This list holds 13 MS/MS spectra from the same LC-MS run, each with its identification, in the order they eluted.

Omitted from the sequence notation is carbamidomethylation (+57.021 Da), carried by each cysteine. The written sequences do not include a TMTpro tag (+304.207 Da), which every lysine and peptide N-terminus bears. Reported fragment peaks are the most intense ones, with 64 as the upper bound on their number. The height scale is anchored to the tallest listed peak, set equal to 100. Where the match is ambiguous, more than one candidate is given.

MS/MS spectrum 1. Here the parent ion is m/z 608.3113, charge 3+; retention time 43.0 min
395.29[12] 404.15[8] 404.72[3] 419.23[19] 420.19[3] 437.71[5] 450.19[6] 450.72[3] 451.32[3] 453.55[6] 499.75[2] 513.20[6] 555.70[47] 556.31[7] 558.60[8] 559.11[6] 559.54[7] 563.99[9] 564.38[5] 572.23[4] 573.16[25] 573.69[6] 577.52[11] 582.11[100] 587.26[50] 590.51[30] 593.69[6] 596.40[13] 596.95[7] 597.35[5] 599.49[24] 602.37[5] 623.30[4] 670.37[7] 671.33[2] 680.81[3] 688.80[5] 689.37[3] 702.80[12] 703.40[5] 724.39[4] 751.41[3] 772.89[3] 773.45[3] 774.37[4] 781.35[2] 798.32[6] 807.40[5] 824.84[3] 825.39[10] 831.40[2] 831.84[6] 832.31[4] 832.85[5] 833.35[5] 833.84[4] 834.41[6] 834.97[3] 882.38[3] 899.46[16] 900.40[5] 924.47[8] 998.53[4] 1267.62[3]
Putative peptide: TGCTTVTQNHPFR (prob. 99%)
Calculated monoisotopic mass: 1821.9117 Da; Source protein: Putative transcriptional regulator (KY5_1219, A0A291Q412); Residues: 50-62; Measured neutral mass: 1821.912 Da
Ions assigned: {"y3": 419.23, "y7": 899.46, "b10++": 702.80, "b8++": 577.52, "b5": 825.39, "b6": 924.47, "y4": 556.31, "y5": 670.37, "y6": 798.32, "y7++": 450.19, "y7 isotope": 900.40, "b5-H2O": 807.40, "y8": 998.53, "b4": 724.39, "b3": 623.30, "b9": 1267.62, "y3 isotope": 420.19, "b11++": 751.41, "y11++": 680.81, "y5 isotope": 671.33, "y8++": 499.75}

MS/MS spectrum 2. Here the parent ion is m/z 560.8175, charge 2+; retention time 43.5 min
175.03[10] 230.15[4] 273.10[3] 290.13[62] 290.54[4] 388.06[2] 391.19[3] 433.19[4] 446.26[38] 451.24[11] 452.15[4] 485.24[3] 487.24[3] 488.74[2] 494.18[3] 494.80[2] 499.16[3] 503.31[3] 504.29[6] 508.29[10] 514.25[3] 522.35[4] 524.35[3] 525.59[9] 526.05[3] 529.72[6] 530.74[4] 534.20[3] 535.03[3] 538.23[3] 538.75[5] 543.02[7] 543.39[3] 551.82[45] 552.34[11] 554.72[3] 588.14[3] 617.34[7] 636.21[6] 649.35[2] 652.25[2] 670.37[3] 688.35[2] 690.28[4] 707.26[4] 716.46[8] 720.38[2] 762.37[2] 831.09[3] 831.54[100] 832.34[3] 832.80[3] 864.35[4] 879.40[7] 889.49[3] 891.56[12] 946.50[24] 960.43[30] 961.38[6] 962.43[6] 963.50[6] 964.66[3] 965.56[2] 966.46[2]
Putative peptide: QALVDDR (prob. 99%)
Calculated monoisotopic mass: 1119.6209 Da; Source protein: Cytochrome P450 family protein (KY5_2229c, A0A291Q6Y6); Residues: 61-67; Measured neutral mass: 1119.620 Da
Ions assigned: {"b5": 831.54, "y2": 290.13, "prec-H2O++": 551.82, "b6": 946.50, "y1": 175.03, "b4": 716.46, "b1": 433.19, "y2-NH3": 273.10, "b5 isotope": 832.34, "y6-H2O": 670.37, "y3-NH3": 388.06, "y6": 688.35}

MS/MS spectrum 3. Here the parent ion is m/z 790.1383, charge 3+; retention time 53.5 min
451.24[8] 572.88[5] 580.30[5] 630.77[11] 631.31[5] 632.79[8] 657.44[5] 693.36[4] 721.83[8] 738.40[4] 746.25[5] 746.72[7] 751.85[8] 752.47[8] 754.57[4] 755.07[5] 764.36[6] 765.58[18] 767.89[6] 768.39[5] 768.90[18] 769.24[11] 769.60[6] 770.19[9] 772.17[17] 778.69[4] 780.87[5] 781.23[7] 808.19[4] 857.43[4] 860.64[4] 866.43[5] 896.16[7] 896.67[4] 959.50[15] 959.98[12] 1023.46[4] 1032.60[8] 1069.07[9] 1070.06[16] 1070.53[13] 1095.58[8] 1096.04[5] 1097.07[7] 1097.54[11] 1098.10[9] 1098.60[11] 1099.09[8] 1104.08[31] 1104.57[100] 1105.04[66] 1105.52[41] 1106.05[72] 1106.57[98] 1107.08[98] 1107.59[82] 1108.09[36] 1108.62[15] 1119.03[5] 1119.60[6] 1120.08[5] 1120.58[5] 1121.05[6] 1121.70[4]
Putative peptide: KELERPNEAIEK (prob. 90%)
Calculated monoisotopic mass: 2367.3943 Da; Source protein: Deacetylase (Secreted protein) (KY5_6402c, A0A291QHY7); Residues: 154-165; Measured neutral mass: 2367.393 Da
Ions assigned: {"y7": 1104.57, "b11++": 959.50, "y8++": 630.77, "y1": 451.24, "b5++": 632.79, "y10++": 751.85, "y4": 764.36, "y2": 580.30, "b2": 866.43, "b7++": 738.40, "y3": 693.36}

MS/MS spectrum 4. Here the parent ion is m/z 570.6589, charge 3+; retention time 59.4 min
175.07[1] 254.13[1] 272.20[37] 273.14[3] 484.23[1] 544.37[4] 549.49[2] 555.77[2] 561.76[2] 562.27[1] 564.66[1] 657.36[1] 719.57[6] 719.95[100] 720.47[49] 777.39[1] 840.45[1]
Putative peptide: AHVLDVDLRDPR (prob. 90%)
Calculated monoisotopic mass: 1708.9545 Da; Source protein: Phosphodiester glycosidase domain-containing protein (KY5_0768, A0A291Q2S0); Residues: 75-86; Measured neutral mass: 1708.955 Da
Ions assigned: {"b10++": 719.95, "y2": 272.20}

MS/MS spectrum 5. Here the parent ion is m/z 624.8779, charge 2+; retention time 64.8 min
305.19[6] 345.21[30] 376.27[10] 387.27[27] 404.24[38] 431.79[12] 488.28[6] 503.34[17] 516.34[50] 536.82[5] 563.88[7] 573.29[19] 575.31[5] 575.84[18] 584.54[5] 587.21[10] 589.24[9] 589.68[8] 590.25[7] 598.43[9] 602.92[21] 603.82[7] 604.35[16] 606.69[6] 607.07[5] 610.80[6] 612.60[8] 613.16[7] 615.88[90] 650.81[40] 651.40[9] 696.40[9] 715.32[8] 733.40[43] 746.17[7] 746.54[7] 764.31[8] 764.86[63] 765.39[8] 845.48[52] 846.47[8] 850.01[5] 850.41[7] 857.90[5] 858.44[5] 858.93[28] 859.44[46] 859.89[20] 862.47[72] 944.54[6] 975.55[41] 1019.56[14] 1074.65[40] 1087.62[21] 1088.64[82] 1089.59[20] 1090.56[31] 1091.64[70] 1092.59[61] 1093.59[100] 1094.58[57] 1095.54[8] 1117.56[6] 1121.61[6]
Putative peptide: VVTEELVR (prob. 99%)
Calculated monoisotopic mass: 1247.7410 Da; Source protein: ABC-type Fe3+-siderophore transport system, ATPase component (KY5_3633, A0A291QAD3); Residues: 229-236; Measured neutral mass: 1247.741 Da
Ions assigned: {"prec-H2O++": 615.88, "b5": 862.47, "y7": 845.48, "y4": 516.34, "b4": 733.40, "b6": 975.55, "b7": 1074.65, "b1": 404.24, "y3": 387.27, "b2": 503.34, "b3": 604.35, "a1": 376.27, "y7 isotope": 846.47, "y6": 746.54}

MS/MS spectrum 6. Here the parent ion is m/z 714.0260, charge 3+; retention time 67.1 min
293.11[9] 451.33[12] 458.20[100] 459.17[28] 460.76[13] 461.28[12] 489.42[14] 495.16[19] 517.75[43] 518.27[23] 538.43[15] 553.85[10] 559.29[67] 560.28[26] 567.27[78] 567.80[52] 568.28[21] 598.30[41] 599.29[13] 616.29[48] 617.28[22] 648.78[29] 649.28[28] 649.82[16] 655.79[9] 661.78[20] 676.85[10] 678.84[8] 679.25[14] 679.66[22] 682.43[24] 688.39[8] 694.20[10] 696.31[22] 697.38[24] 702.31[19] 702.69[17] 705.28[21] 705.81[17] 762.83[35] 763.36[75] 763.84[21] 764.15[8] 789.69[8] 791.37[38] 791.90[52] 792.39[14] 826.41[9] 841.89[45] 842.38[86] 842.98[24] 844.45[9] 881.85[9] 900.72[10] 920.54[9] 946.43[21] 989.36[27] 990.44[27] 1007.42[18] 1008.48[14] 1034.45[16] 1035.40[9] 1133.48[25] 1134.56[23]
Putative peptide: DFPANAGGVYEVGTPGER (prob. 90%)
Calculated monoisotopic mass: 2139.0557 Da; Source protein: Probable cytochrome c oxidase subunit 2 (KY5_2141c, A0A291Q615); Residues: 167-184; Measured neutral mass: 2139.056 Da
Ions assigned: {"y4": 458.20, "b14++": 842.38, "b12++": 763.36, "y5": 559.29, "b9++": 567.80, "y6": 616.29, "b8++": 517.75, "y6-H2O": 598.30, "b13++": 791.37, "b10++": 648.78, "y4 isotope": 459.17, "y5 isotope": 560.28, "b9": 1133.48, "y7-H2O": 697.38, "y6 isotope": 617.28, "y9": 1007.42, "b8": 1034.45, "y9 isotope": 1008.48, "y10++": 553.85, "b6": 920.54, "b8 isotope": 1035.40, "y8": 844.45, "y8-H2O": 826.41}

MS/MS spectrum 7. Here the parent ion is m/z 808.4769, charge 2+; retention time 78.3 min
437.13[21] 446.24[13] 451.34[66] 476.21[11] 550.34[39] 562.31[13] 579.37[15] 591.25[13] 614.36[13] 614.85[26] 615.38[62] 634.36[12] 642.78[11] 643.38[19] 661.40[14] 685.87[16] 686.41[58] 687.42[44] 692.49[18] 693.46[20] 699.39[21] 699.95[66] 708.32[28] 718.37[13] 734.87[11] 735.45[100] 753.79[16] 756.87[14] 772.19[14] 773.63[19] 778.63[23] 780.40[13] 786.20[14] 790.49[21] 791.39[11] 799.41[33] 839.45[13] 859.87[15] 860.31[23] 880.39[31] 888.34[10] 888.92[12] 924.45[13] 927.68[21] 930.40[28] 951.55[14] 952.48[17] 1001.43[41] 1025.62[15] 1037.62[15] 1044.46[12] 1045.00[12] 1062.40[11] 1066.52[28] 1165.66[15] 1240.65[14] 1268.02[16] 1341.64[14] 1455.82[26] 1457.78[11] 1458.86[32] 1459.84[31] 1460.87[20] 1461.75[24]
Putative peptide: ASQWFLQK (prob. 90%)
Calculated monoisotopic mass: 1614.9379 Da; Source protein: Ser/Arg-related nuclear matrix protein (KY5_5523c, A0A291QFR1); Residues: 37-44; Measured neutral mass: 1614.939 Da
Ions assigned: {"y1": 451.34, "prec-H2O++": 799.41, "y3": 692.49, "b6": 1037.62, "y5": 1025.62, "y2": 579.37, "b7": 1165.66, "y7": 1240.65, "b5": 924.45, "b3": 591.25, "y4": 839.45, "y2-NH3": 562.31}

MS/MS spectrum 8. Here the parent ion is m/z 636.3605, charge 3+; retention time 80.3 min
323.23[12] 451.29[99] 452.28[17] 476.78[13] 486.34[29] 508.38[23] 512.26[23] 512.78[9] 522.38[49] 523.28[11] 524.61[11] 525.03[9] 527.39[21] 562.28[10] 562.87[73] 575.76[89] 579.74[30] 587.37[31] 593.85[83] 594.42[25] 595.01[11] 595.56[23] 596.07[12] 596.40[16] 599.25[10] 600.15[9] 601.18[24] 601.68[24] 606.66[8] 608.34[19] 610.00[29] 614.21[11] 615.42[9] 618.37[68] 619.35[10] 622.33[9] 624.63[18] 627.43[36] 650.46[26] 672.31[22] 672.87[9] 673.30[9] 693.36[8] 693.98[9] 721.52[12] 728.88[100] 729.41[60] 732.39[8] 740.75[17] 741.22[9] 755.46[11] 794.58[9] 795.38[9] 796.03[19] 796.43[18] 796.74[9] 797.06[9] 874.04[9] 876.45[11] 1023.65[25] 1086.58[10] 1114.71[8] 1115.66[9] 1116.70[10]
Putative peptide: WGIAYGAYAQAK (prob. 90%)
Calculated monoisotopic mass: 1906.0598 Da; Source protein: Butyryl-CoA dehydrogenase (KY5_2914c, A0A291Q8H4); Residues: 250-261; Measured neutral mass: 1906.060 Da
Ions assigned: {"b11++": 728.88, "y1": 451.29, "b8++": 593.85, "y2": 522.38, "y3": 650.46, "b7": 1023.65, "b7++": 512.26, "y1 isotope": 452.28, "b6++": 476.78, "y4": 721.52, "y2 isotope": 523.28, "b4": 732.39, "b10++": 693.36}

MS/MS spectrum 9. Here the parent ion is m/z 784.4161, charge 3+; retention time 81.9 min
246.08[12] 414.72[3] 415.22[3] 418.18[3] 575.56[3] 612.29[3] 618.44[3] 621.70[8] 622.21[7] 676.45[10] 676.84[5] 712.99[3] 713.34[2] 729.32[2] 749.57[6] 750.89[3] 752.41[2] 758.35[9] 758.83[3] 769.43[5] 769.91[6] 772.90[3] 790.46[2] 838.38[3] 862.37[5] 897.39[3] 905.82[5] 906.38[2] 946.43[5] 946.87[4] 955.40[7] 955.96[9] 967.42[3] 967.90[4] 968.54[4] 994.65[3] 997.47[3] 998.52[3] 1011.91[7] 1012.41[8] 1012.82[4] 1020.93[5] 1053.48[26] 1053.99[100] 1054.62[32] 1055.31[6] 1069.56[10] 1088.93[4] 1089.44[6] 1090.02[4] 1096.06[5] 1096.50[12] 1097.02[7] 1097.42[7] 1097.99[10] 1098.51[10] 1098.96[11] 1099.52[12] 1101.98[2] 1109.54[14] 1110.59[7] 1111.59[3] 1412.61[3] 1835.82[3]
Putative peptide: IGTVYGVDWVEVPDRDAR (prob. 90%)
Calculated monoisotopic mass: 2350.2242 Da; Source protein: Secreted protein (KY5_1819c, A0A291Q5S1); Residues: 301-318; Measured neutral mass: 2350.226 Da
Ions assigned: {"b16++": 1053.99, "b8": 1109.54, "y2": 246.08, "y10++": 621.70, "b8 isotope": 1110.59, "b5": 838.38, "b7": 994.65, "b1": 418.18, "y17++": 967.42, "y7++": 414.72, "y6": 729.32}

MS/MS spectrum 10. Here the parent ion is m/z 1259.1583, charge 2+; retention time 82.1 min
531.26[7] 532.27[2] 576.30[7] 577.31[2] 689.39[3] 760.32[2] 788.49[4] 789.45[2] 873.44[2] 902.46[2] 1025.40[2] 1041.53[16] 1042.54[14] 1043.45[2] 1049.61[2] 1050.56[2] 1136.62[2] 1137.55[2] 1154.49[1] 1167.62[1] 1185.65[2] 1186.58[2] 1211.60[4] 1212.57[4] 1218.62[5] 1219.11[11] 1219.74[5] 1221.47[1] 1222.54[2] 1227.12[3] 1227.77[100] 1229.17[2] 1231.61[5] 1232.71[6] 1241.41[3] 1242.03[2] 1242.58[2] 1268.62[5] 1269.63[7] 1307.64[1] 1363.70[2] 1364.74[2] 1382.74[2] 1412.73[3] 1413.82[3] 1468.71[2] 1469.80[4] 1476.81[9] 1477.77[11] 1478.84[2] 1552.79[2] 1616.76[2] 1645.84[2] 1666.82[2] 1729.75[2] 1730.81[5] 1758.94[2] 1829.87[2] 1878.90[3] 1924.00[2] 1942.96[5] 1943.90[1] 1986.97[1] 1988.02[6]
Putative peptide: GVDIVNM(ox)SIGGLPALNDGNNAR (prob. 99%)
Calculated monoisotopic mass: 2516.2978 Da; Source protein: Outer membrane stress sensor protease DegS (KY5_2774, A0A291Q840); Residues: 438-459; Measured neutral mass: 2516.302 Da
Ions assigned: {"y10": 1041.53, "b12": 1476.81, "b3": 576.30, "y5": 531.26, "b9-NH3": 1232.71, "y13": 1268.62, "b9-H2O": 1231.61, "y12": 1211.60, "b5": 788.49, "y12 isotope": 1212.57, "b4": 689.39, "b5 isotope": 789.45, "y19-H2O": 1924.00, "y7": 760.32, "b3 isotope": 577.31, "y14-NH3": 1364.74, "b6": 902.46, "y5 isotope": 532.27, "y17": 1729.75, "y8": 873.44}

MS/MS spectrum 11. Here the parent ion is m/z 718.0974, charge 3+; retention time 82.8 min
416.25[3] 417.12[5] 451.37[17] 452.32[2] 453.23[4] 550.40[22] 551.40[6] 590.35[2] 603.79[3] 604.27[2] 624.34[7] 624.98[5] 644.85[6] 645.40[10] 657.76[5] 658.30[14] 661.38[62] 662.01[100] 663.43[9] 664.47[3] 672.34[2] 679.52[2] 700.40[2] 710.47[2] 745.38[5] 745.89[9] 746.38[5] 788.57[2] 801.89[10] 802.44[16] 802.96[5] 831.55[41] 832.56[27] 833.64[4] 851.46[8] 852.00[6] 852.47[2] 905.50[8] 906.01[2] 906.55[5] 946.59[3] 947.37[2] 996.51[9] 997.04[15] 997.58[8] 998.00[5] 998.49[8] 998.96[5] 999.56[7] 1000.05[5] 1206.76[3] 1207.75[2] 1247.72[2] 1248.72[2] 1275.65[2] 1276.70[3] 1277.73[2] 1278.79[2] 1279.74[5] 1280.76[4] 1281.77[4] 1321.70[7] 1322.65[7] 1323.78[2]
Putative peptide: RTFPVPGFDPAIVK (prob. 90%)
Calculated monoisotopic mass: 2151.2701 Da; Source protein: Phytase-like domain-containing protein (KY5_0552, A0A291Q1F8); Residues: 119-132; Measured neutral mass: 2151.270 Da
Ions assigned: {"b9++": 661.38, "y5": 831.55, "y5 isotope": 832.56, "y2": 550.40, "y1": 451.37, "b12++": 802.44, "y3-H2O": 645.40, "b11++": 745.89, "y3": 663.43, "b5": 905.50, "b13++": 851.46, "b9": 1321.70, "y9++": 624.34, "b9 isotope": 1322.65, "y2 isotope": 551.40, "b5++": 453.23, "b8++": 603.79, "b8": 1206.76, "y3 isotope": 664.47, "y5++": 416.25, "y6": 946.59, "y9": 1247.72, "y1 isotope": 452.32, "b8 isotope": 1207.75, "y9 isotope": 1248.72}

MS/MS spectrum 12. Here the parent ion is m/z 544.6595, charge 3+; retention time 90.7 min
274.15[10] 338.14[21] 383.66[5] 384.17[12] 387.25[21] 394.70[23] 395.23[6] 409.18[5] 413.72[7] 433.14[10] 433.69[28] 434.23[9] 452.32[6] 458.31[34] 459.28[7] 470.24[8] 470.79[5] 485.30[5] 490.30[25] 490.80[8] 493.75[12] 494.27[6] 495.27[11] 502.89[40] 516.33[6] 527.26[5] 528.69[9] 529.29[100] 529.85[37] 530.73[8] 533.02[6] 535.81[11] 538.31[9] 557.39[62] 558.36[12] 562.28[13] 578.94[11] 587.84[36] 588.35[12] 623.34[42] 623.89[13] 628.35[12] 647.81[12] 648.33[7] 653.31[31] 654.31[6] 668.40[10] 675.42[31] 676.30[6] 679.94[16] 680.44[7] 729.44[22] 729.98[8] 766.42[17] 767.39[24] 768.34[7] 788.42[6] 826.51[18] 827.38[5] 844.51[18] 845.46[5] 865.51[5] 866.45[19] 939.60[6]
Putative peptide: EQLLDTAVAIVR (prob. 99%)
Calculated monoisotopic mass: 1630.9579 Da; Source protein: Transcriptional regulator, TetR family (KY5_7273c, A0A291QKR8); Residues: 15-26; Measured neutral mass: 1630.957 Da
Ions assigned: {"b7-H2O++": 529.29, "y5": 557.39, "b9++": 623.34, "b6++": 502.89, "b8++": 587.84, "y4": 458.31, "b3": 675.42, "y7 or b11++": 729.44, "y3": 387.25, "y8-H2O": 826.51, "y8": 844.51, "b10++": 679.94, "b2": 562.28, "b6-H2O++": 493.75, "y5 isotope": 558.36, "y6": 628.35, "y10++": 535.81, "b8-H2O++": 578.94, "y2": 274.15, "b7++": 538.31, "y8-H2O++": 413.72, "y4 isotope": 459.28, "b4": 788.42, "b3 isotope": 676.30, "y9-H2O": 939.60, "y8-H2O isotope": 827.38, "y8 isotope": 845.46}

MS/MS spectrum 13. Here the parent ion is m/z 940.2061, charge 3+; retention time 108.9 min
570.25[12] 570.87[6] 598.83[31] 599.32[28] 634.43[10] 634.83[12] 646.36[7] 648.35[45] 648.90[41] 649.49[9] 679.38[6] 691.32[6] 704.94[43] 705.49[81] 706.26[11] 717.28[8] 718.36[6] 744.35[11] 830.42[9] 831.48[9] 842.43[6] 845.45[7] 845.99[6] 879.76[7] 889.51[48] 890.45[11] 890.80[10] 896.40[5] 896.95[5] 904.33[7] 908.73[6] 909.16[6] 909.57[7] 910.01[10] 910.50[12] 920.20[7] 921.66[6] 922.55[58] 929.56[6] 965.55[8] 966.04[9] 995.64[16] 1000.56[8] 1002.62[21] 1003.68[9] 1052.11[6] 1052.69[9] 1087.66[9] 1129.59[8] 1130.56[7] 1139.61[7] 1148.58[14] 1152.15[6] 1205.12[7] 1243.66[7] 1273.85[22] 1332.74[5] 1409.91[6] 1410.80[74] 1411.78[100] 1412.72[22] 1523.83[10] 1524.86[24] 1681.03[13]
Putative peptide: VAVLSDIHGVLPALEAVLAEQDVR (prob. 99%)
Calculated monoisotopic mass: 2817.5925 Da; Source protein: Metallophosphoesterase (KY5_3643, A0A291QAE4); Residues: 5-28; Measured neutral mass: 2817.596 Da
Ions assigned: {"y13": 1410.80, "b6": 889.51, "b10++": 648.35, "b11++": 704.94, "b9++": 598.83, "b7": 1002.62, "b8++": 570.25, "b15++": 910.50, "b6 isotope": 890.45, "y14": 1523.83, "b7 isotope": 1003.68, "y7": 830.42, "y18++": 966.04, "y10": 1129.59, "y6": 717.28, "y9": 1000.56, "y10 isotope": 1130.56, "y5": 646.36, "b14++": 845.45, "b8": 1139.61, "y17++": 909.16, "y8": 929.56}

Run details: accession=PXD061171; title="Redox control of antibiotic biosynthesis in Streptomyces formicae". The sample comes from Streptomyces formicae. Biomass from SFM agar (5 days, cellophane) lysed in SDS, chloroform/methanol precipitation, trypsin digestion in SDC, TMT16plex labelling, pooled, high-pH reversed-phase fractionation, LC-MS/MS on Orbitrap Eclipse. Sample details: material: whole-cell biomass; medium: SFM agar; time: 5 days growth. Protease used: trypsin. Spectra were acquired by CID fragmentation; the instrument was Orbitrap Eclipse. Low-resolution MS/MS; allow 0.5 m/z on fragment masses.